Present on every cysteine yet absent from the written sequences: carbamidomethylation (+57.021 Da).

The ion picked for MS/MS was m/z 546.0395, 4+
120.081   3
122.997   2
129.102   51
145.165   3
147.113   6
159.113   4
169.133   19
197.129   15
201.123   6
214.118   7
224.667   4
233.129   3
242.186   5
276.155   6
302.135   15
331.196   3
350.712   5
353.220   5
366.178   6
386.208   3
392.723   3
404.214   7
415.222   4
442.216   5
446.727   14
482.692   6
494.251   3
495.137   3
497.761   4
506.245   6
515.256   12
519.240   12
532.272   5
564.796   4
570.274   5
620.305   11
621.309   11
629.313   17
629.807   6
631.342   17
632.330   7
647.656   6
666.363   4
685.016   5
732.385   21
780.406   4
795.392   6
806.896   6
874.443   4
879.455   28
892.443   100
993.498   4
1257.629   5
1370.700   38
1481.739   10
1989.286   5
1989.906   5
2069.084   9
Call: IKPVMNQIEVHPYLN[Deamidated]QEK, 99%
Mods: deamidation on N15
Theoretical neutral mass: 2180.1300 Da
Cleavages seen: 13 of 17
Protein: Aldose reductase-like (LOC113507907, A0A7E5X2H5)
Location: 177-194
Species: Trichoplusia ni
Residues the ladder does not order: I1-K2, P3-M5, N6-Q7
Explained peaks:
892.443 y(7)
129.102 y(1)-H2O
1370.700 y(11)
169.133 internal-PV-CO
629.313 y(10)++
197.129 internal-PV
446.727 y(7)++
515.256 y(8)++
519.240 y(4)
620.305 y(10)-H2O++
1481.739 y(12)-NH3
404.214 y(3)
632.330 y(5)
795.392 y(6)
147.113 y(1)
506.245 y(8)-H2O++
276.155 y(2)
806.896 y(13)++
366.178 internal-EVH
1257.629 y(10)
570.274 internal-PVMNQ
242.186 b(2)
442.216 internal-PVMN
564.796 y(9)++
874.443 y(7)-H2O
666.363 b(6)-NH3
386.208 y(3)-H2O

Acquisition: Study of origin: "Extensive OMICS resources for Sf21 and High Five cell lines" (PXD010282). Organisms in this study: Spodoptera frugiperda and Trichoplusia ni. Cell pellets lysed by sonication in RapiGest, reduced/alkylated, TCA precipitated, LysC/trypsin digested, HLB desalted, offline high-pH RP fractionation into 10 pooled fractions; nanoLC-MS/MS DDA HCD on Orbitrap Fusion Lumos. Experimental condition: strain: High Five; material: cells; extract: tryptic peptides, high pH reversed-phase prefractionated; method: MaxQuant Andromeda peak list, HCD FTMS. The enzyme used for digestion was trypsin. Note that fragments of known charge are reported as if singly charged.